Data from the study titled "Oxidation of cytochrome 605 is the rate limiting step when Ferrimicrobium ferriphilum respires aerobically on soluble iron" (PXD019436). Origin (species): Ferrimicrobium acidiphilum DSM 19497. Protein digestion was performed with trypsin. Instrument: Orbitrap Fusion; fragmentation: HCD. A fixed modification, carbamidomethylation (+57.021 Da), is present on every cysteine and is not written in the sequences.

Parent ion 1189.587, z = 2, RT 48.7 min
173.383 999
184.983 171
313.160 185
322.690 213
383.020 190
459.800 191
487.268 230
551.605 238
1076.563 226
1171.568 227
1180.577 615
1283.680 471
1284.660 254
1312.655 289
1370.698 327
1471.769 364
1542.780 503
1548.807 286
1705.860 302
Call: QAGDLSTYATSPIWSVVDGPWK - 90%
PTMs: none
Calculated mass: 2377.1590 Da
Bond coverage: 6 of 21
Species: Ferrimicrobium acidiphilum
Measured neutral mass: 2377.159 Da
Cleavage: one end was not made by the enzyme
Assigned peaks: y4 = 487.27, p-H2O²⁺ = 1180.58, y11 = 1283.68, y12 = 1370.70, y13 = 1471.77, y14 = 1542.78, y15 = 1705.86